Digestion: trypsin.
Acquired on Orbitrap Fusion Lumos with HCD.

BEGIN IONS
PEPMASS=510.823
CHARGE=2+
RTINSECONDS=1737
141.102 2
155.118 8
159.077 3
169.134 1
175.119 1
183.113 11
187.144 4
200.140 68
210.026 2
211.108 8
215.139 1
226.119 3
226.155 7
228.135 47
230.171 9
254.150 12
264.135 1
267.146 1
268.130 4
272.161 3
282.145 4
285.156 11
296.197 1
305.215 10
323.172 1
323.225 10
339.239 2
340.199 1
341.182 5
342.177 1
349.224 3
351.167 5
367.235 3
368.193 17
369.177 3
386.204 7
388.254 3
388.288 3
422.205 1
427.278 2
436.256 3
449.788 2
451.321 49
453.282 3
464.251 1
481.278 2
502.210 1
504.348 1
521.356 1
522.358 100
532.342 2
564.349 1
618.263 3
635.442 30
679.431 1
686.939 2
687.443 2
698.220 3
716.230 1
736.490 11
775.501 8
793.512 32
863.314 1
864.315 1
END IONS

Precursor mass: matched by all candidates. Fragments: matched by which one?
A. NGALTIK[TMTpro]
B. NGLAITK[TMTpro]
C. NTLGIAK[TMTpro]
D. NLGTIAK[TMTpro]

D = NLGTIAK[TMTpro]. The counts of b and y ions that match are 1 for A, 3 for B, 4 for C and 8 for D.

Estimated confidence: 0.98
Marked peaks: 451.32 is y1, 522.36 is y2, 635.44 is y3, 736.49 is y4, 793.51 is y5, 228.14 is b2, 285.16 is b3, 386.20 is b4, 504.35 is y2-H2O, 775.50 is y5-H2O, 388.25 is y5-H2O^2, 211.11 is b2-NH3, 267.15 is b3-H2O, 268.13 is b3-NH3, 368.19 is b4-H2O, 369.18 is b4-NH3, 481.28 is b5-H2O, 200.14 is a2, 159.08 is internal GT, 187.14 is internal TI-CO, 215.14 is internal TI, 254.15 is internal LGT-H2O, 272.16 is internal LGT, 305.22 is intact tag